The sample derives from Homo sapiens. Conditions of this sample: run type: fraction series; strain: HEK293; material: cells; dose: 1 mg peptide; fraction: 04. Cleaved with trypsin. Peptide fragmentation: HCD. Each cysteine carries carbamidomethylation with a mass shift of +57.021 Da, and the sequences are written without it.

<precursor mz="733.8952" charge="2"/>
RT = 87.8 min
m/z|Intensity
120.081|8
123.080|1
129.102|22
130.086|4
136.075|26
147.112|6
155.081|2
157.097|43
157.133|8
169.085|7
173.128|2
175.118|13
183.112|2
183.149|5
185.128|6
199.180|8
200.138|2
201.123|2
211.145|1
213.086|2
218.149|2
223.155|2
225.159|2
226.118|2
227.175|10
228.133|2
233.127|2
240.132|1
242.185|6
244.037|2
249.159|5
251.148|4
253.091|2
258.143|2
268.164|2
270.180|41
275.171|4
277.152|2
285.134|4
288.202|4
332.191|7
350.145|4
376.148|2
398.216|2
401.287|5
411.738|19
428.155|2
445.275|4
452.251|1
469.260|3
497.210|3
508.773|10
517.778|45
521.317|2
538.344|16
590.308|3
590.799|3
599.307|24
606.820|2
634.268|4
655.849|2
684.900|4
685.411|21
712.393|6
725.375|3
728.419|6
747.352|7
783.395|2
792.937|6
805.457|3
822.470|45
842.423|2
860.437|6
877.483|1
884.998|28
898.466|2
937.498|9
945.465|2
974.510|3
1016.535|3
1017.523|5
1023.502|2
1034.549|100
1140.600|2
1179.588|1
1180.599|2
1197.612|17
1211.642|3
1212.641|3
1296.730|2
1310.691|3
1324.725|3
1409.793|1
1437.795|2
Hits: {"(carb)-LLYPDHFHLLR": "confident, 99%"}
Modified residues: carbamylation on the N-terminus
Molecular formula: C70H103N19O16
Precursor error: -4.9 ppm
Explained intensity: 76%
Source protein: Serine/threonine-protein phosphatase 5 (PPP5C, P53041)
Fragment assignments:
| m/z | ion |
|---|---|
| 120.081 | imm. F |
| 129.102 | a1+ |
| 136.075 | imm. Y |
| 157.097 | b1+ |
| 175.118 | y1+ |
| 199.180 | int LL-CO |
| 213.086 | int PD |
| 223.155 | int HL-CO |
| 227.175 | int LL |
| 242.185 | a2+ |
| 249.159 | int LY-CO |
| 251.148 | int HL |
| 253.091 | int DH |
| 270.180 | b2+ |
| 277.152 | int LY |
| 285.134 | int HF |
| 288.202 | y2+ |
| 350.145 | int PDH |
| 376.148 | int YPD |
| 398.216 | int FHL |
| 401.287 | y3+ |
| 411.738 | y6++ |
| 497.210 | int PDHF |
| 508.773 | y8-H2O++ |
| 517.778 | y8++ |
| 521.317 | y4-NH3+ |
| 538.344 | y4+ |
| 590.799 | y9-NH3++ |
| 599.307 | y9++ |
| 634.268 | int PDHFH |
| 655.849 | y10++ |
| 685.411 | y5+ |
| 747.352 | int PDHFHL |
| 822.470 | y6+ |
| 937.498 | y7+ |
| 1016.535 | y8-H2O+ |
| 1017.523 | y8-NH3+ |
| 1034.549 | y8+ |
| 1179.588 | b9+ |
| 1180.599 | b9+ M+1 |
| 1197.612 | y9+ |
| 1310.691 | y10+ |